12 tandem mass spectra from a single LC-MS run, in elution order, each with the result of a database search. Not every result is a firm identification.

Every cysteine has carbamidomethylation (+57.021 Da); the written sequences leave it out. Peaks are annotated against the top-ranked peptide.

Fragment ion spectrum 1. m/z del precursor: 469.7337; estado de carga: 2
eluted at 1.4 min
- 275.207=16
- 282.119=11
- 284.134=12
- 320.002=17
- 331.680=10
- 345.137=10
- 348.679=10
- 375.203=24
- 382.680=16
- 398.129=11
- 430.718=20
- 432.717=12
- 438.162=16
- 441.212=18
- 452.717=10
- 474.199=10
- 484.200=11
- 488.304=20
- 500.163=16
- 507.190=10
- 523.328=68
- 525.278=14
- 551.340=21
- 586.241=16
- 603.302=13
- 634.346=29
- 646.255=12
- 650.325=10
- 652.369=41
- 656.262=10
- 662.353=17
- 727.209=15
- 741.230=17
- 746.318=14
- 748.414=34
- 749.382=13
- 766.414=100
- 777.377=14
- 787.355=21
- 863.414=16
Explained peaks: 766.414 -> y6, 523.328 -> y4, 652.369 -> y5, 634.346 -> y5-H2O, 275.207 -> y2, 500.163 -> b5-NH3, 863.414 -> y7-H2O, 749.382 -> y6-NH3, 432.717 -> y7-NH3²⁺, 646.255 -> b6-H2O, 398.129 -> b4-H2O
Hits:
1) GDNETFKK, almost certain, 99%
Mods: none
Calculated mass: 937.4505 Da

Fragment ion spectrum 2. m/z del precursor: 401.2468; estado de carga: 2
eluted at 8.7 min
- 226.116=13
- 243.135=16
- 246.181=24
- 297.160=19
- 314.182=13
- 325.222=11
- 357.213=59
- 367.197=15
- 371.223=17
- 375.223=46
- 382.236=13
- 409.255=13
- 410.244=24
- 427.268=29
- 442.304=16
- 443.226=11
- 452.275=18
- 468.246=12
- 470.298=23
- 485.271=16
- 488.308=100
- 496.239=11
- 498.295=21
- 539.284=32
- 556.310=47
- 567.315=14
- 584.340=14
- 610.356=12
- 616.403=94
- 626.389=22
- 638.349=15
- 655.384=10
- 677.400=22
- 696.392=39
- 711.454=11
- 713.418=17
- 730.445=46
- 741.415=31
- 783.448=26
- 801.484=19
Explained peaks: 488.308 -> y4, 616.403 -> y5, 357.213 -> y3-H2O, 556.310 -> b5, 730.445 -> y6, 375.223 -> y3, 539.284 -> b5-NH3, 427.268 -> b4, 246.181 -> y2, 410.244 -> b4-NH3, 470.298 -> y4-H2O, 801.484 -> prec, 713.418 -> y6-NH3, 243.135 -> int(IE), 485.271 -> int(NKIE), 638.349 -> b6-NH3, 409.255 -> b4-H2O, 314.182 -> b3, 655.384 -> b6
Hits:
1) ANKIEVK, almost certain, 99%
Mods: none
Calculated mass: 800.4756 Da

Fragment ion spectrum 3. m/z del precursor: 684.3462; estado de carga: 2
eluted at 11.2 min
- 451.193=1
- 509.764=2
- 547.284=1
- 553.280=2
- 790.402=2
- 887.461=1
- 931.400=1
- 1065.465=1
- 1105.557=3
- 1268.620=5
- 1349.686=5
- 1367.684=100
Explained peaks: 1367.684 -> prec, 1268.620 -> y10, 1105.557 -> y9, 790.402 -> y6, 509.764 -> y8²⁺, 553.280 -> y9²⁺, 1065.465 -> b9, 547.284 -> y4
Hits:
1) VYSDLDKDEKR, highly likely, 90%
Mods: none
Calculated mass: 1366.6729 Da

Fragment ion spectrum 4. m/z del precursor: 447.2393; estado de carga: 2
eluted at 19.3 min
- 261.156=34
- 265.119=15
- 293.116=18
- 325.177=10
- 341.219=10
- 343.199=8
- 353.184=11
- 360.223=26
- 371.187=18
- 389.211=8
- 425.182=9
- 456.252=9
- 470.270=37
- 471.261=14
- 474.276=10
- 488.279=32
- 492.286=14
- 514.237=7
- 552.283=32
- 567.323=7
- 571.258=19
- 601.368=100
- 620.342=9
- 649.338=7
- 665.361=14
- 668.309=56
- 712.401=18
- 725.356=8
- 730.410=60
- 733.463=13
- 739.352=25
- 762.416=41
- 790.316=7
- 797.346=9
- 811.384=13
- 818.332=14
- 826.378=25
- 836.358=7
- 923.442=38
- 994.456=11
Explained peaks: 601.368 -> y5, 730.410 -> y6, 470.270 -> y4-H2O, 261.156 -> y2, 488.279 -> y4, 360.223 -> y3, 293.116 -> b2, 712.401 -> y6-H2O, 265.119 -> a2, 471.261 -> y4-NH3, 341.219 -> int(IQV), 343.199 -> y3-NH3
Hits:
1) YEIQVNK, almost certain, 99%
Mods: none
Calculated mass: 892.4654 Da

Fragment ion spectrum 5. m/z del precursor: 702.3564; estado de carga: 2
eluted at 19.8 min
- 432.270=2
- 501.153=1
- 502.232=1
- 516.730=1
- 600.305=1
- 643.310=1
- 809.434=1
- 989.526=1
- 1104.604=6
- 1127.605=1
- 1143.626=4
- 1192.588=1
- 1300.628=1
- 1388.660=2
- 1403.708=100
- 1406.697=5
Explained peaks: 1403.708 -> prec, 1143.626 -> y9, 432.270 -> y3, 502.232 -> b4
Hits:
1) MEIQQINDTRR, highly likely, 90%
Mods: none
Calculated mass: 1402.6987 Da

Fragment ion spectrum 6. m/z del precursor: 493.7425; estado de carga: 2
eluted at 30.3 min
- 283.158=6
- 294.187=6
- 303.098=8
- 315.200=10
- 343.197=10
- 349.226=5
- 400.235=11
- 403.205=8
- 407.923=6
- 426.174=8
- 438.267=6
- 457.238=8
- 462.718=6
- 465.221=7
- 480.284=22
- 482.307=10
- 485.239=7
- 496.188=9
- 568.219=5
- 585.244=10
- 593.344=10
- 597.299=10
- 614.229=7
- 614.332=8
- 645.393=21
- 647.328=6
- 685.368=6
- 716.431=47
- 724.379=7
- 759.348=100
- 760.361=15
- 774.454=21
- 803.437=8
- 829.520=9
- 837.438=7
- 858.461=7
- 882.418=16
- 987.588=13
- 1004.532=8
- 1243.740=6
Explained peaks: 759.348 -> y6, 457.238 -> y3, 294.187 -> y2
Hits:
1) NIGNMYFK, highly likely, 90%
Mods: none
Calculated mass: 985.4691 Da
Probable co-eluting peptide: ASIAILNASK, charge 2, m/z 494.30; its peaks: 343.197 -> b4, 645.393 -> y6, 716.431 -> y7, 829.520 -> y8

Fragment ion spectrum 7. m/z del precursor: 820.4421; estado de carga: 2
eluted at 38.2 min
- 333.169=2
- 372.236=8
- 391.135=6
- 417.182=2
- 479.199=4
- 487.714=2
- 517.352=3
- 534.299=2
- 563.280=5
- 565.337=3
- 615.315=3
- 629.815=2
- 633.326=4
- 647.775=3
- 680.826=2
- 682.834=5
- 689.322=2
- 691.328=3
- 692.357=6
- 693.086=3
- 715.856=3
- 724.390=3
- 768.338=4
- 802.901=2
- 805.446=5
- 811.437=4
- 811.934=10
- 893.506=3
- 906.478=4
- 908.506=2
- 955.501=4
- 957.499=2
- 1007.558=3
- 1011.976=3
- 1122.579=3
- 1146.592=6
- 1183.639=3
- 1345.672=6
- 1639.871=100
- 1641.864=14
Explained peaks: 1639.871 -> prec, 811.934 -> prec-NH3²⁺, 1146.592 -> b10, 633.326 -> b5, 811.437 -> prec-H2O²⁺, 1007.558 -> y9, 893.506 -> y8, 1122.579 -> y10, 565.337 -> y5, 615.315 -> b5-H2O
Hits:
1) EKIFDNTQVAFSLK, highly likely, 90%
Mods: none
Calculated mass: 1638.8617 Da

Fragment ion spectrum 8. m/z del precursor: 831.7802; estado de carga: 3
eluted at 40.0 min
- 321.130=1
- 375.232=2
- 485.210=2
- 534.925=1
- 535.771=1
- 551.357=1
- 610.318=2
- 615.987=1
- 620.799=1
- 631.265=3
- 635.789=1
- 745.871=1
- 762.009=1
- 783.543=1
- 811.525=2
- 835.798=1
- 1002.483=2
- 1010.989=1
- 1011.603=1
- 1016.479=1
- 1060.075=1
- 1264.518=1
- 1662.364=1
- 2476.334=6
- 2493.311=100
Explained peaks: 2493.311 -> prec, 631.265 -> b5, 811.525 -> y7, 620.799 -> b11²⁺, 1011.603 -> y9
Hits:
1) TREEDPNKVNGEIEAPILIIDK, about even, 60%
2) something else, about even, 40%

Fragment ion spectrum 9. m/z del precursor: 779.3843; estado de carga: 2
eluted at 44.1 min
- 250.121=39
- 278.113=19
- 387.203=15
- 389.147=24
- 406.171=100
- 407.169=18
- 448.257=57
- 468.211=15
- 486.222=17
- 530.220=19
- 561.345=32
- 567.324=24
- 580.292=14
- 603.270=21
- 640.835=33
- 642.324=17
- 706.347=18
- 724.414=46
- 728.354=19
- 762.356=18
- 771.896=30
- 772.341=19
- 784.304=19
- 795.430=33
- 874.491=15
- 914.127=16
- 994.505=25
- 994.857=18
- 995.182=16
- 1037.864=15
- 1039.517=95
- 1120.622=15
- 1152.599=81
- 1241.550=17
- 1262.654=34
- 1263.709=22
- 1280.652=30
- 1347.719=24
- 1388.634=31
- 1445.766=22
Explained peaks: 406.171 -> b3, 1039.517 -> y9, 1152.599 -> y10, 448.257 -> y4, 724.414 -> y6, 250.121 -> a2, 1262.654 -> y11-H2O, 640.835 -> y11²⁺, 795.430 -> y7, 561.345 -> y5, 1280.652 -> y11, 389.147 -> b3-NH3, 278.113 -> b2, 1241.550 -> b10, 486.222 -> int(QIDE)
Hits:
1) NYQIDEAYLMLGK, almost certain, 99%
Mods: none
Calculated mass: 1556.7545 Da

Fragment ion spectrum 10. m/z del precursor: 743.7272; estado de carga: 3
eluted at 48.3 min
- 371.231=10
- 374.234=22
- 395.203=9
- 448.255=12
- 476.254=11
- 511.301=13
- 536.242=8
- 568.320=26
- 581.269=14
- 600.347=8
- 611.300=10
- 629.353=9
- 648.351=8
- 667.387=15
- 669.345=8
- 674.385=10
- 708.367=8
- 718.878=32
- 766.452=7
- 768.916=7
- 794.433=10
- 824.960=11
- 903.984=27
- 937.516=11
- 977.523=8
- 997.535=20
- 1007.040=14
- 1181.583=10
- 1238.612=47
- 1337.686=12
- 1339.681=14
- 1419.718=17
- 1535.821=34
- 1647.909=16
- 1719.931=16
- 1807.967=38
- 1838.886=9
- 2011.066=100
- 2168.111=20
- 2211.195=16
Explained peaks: 2011.066 -> y21, 1238.612 -> y13, 1535.821 -> y16, 718.878 -> y15²⁺, 903.984 -> y19²⁺, 568.320 -> y6, 374.234 -> y4, 997.535 -> y21-NH3²⁺, 1419.718 -> y15-NH3, 1719.931 -> y18, 667.387 -> y7, 581.269 -> b6, 511.301 -> y5, 1337.686 -> y14, 937.516 -> y10, 824.960 -> y17²⁺, 371.231 -> int(SAIV), 1181.583 -> y12, 611.300 -> y13-NH3²⁺, 1838.886 -> b19-NH3, 977.523 -> y20²⁺, 669.345 -> y14²⁺, 766.452 -> y8
Hits:
1) AFGFSAIVVVGDENGVVGHGLGK, almost certain, 99%
Mods: none
Calculated mass: 2228.1590 Da

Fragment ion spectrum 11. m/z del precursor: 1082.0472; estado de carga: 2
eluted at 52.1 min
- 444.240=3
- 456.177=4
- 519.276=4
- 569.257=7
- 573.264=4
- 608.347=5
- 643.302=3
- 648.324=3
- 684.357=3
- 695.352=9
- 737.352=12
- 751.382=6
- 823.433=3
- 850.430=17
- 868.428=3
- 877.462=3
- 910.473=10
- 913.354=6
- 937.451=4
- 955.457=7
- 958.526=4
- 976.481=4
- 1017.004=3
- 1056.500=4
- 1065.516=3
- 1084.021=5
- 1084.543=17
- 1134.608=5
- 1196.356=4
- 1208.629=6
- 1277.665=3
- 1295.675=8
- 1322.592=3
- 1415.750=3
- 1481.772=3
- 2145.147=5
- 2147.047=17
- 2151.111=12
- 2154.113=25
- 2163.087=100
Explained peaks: 850.430 -> b7-H2O, 910.473 -> y8, 1295.675 -> y12, 569.257 -> b4, 1208.629 -> y11, 608.347 -> y5, 937.451 -> b8-H2O, 456.177 -> b3, 823.433 -> y7, 648.324 -> y12²⁺, 444.240 -> y4-NH3, 1481.772 -> y14, 868.428 -> b7, 1277.665 -> y12-H2O
Hits:
1) YYELLSVSGQLSQSFNLSK, highly likely, 90%
Mods: none
Calculated mass: 2162.0895 Da

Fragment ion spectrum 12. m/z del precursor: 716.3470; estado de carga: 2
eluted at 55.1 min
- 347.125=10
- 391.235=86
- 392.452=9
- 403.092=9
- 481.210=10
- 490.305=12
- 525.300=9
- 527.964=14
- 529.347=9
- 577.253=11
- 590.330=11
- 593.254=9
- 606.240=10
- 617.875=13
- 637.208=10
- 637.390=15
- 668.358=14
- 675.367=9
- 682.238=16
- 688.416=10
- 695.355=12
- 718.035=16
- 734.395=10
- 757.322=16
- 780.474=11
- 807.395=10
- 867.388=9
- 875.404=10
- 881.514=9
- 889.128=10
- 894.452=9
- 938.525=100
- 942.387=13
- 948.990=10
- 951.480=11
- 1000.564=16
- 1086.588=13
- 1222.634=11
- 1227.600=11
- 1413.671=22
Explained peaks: 938.525 -> y8, 391.235 -> y3, 682.238 -> b6, 942.387 -> b8, 490.305 -> y4, 881.514 -> y7
Hits:
1) GECFGMLFVPFK, highly likely, 90%
Mods: only the fixed ones
Calculated mass: 1430.6727 Da

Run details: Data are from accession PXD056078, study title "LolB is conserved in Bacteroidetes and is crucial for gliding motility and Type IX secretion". This one is from Flavobacterium johnsoniae. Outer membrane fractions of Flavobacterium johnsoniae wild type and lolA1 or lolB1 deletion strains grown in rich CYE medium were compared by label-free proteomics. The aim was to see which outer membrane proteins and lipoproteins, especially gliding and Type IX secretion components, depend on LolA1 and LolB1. Proteins were digested with trypsin. The instrument in this experiment was timsTOF Pro.